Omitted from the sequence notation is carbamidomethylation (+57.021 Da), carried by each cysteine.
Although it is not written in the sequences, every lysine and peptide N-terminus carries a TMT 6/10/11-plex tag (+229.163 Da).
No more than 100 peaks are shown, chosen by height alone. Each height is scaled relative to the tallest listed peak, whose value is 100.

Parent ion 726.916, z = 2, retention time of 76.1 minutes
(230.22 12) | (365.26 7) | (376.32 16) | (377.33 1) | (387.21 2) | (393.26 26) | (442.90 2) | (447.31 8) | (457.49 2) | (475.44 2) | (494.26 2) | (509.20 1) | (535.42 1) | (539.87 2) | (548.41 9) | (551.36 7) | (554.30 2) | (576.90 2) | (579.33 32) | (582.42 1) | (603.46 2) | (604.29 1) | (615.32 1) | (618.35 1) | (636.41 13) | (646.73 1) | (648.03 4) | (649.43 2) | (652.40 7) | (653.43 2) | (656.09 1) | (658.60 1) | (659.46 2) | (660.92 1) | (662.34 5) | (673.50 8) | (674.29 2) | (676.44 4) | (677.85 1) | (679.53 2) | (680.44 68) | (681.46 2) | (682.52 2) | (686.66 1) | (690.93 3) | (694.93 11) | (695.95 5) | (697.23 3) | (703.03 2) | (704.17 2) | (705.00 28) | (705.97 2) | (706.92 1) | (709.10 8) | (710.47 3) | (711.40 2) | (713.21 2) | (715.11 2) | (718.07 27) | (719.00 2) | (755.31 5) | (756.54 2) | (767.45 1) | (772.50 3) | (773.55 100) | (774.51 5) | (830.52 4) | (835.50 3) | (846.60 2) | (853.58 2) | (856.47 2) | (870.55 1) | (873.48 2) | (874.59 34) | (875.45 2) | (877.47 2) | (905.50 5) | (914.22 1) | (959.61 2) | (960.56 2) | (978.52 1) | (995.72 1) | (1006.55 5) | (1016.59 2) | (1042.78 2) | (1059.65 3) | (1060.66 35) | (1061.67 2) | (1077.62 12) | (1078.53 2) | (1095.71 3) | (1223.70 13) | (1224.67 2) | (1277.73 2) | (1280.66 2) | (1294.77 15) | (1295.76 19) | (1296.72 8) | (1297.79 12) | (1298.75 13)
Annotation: {"365.26": "a1", "376.32": "y1", "377.33": "y1 isotope", "393.26": "b1", "447.31": "y2", "548.41": "y3", "551.36": "a2", "579.33": "b2", "652.40": "a3", "659.46": "y4-NH3", "662.34": "b3-H2O", "676.44": "y4", "680.44": "b3", "681.46": "b3 isotope", "718.07": "parent-H2O^2+", "773.55": "y5", "774.51": "y5 isotope", "874.59": "y6", "875.45": "y6 isotope", "905.50": "b5", "1006.55": "b6", "1059.65": "b7-H2O", "1060.66": "y7", "1061.67": "y7 isotope", "1077.62": "b7", "1078.53": "b7 isotope"}
Hits:
#1 YWTPQTAK (confidence 99%)
Modified residues: only the fixed ones | Chemical formula: C63[13C]8H107N13[15N]2O17 | Calculated mass: 1451.8178 Da | Share of listed intensity explained: 60% | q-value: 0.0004 | Taxon: Homo sapiens | Observed mass: 1451.817 Da

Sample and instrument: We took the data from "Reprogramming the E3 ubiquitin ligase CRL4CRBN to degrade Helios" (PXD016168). Biological source: Homo sapiens. The sample: run type: fraction series; strain: Jurkat; material: cells; health: T-cell acute lymphoblastic leukemia cell line; time: 4 hours; tmt channels: vehicle (DMSO) x3, ALV1 1 µM, ALV2 1 µM; fraction: 24. Peptides were produced with trypsin as the protease. Note that the data were acquired on Orbitrap Fusion Lumos with CID fragmentation. Fragment masses are of low resolution, good to about 0.5 m/z.